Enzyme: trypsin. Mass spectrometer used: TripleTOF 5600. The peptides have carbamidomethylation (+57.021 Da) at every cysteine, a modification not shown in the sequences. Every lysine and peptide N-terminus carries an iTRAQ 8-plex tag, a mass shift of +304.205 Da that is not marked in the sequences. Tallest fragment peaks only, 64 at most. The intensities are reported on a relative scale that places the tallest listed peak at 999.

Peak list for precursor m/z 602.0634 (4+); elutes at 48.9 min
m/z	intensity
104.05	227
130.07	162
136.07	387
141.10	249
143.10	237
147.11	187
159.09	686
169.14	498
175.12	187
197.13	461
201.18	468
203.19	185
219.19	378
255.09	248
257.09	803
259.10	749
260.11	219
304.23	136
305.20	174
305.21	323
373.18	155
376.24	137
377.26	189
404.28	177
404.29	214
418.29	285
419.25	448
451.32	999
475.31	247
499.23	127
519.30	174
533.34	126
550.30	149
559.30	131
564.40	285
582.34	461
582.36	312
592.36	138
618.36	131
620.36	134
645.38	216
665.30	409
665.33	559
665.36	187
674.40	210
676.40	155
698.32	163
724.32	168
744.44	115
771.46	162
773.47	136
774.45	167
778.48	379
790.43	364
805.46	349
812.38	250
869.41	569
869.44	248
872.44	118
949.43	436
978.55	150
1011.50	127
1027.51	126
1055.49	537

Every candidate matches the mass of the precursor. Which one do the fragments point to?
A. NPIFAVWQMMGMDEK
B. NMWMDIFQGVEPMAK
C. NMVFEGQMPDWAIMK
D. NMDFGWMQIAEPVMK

Candidate D.

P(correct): 99%
Identified fragments:
imm M: 104.05
imm W: 159.09
b1: 419.25
y1: 451.32
b2: 550.30
y2: 582.36
b3: 665.33
y4: 778.48
b4: 812.38
b5: 869.41
y6: 978.55
b6: 1055.49